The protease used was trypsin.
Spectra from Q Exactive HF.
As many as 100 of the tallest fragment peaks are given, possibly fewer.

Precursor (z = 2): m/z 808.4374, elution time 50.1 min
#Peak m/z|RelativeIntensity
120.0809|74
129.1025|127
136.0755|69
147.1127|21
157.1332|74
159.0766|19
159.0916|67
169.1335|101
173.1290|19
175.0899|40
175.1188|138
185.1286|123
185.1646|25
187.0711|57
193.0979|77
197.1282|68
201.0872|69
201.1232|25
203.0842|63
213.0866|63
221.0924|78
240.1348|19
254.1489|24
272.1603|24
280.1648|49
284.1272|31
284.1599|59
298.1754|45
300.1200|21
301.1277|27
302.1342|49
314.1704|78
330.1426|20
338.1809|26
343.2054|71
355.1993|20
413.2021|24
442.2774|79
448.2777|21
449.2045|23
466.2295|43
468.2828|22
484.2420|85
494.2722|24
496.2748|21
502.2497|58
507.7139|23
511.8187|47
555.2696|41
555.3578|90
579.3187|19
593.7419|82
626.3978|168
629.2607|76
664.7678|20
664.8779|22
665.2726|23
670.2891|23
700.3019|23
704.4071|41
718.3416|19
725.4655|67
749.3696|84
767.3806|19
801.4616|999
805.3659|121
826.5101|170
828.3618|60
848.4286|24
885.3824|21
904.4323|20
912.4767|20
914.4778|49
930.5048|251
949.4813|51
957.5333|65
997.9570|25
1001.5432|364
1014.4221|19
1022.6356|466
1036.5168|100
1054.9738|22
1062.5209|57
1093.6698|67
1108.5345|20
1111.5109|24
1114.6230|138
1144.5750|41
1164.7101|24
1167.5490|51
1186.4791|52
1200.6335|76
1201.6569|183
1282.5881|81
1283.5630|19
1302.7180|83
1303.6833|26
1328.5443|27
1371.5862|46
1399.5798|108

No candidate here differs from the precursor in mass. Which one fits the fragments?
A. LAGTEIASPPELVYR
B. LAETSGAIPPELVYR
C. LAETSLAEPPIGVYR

C
b and y ions matched in the spectrum: 3 for A, 8 for B and 14 for C.

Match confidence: almost certain, 99%
Explained peaks: [(175.12, "y1"), (338.18, "y2"), (494.27, "y4"), (704.41, "y6"), (801.46, "y7"), (930.50, "y8"), (1001.54, "y9"), (1114.62, "y10"), (1201.66, "y11"), (1302.72, "y12"), (185.13, "b2"), (314.17, "b3"), (502.25, "b5"), (912.48, "b9"), (484.24, "b5-H2O"), (157.13, "a2"), (254.15, "internal SLA-H2O"), (272.16, "internal SLA"), (302.13, "internal AET"), (136.08, "immonium Y")]